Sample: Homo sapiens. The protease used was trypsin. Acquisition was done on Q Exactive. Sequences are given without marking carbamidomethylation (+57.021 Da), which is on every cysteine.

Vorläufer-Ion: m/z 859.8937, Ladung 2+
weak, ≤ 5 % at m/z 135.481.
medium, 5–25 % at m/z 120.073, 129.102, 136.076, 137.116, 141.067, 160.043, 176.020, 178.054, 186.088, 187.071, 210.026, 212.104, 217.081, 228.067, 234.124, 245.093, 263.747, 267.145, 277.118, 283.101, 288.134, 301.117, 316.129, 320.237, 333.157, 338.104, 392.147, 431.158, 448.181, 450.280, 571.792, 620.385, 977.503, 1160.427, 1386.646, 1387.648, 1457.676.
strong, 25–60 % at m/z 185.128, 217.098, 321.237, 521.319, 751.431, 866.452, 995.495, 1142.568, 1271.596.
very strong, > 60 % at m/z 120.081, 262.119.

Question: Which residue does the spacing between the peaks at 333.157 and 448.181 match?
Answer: That is a gap of 115.024, so it matches aspartate (D) (residue mass 115.027).

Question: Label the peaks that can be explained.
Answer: 185.128 y1 +R(+10.01), 321.237 y2 +K(+8.01), 450.280 y3 +E, 521.319 y4 +A, 620.385 y5 +V, 751.431 y6 +M, 866.452 y7 +D, 995.495 y8 +E, 1142.568 y9 +F, 571.792 y9^2, 1271.596 y10 +E, 1386.646 y11 +D, 1457.676 y12 +A, 262.119 b2 +FN, 333.157 b3 +A, 448.181 b4 +D, 245.093 b2-17, 316.129 b3-17, 431.158 b4-17, 234.124 a2, 186.088 internal NA, 187.071 internal AD, 277.118 internal EF, 301.117 internal NAD, 392.147 internal DEF, 120.081 Imm-F, 1387.648 y11 13C

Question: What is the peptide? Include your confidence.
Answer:
1. FNADEFEDMVAEK(+8.01)R(+10.01) (99%)

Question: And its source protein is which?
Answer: Large ribosomal subunit protein uL16 (RPL10, P27635), residues 176 to 189.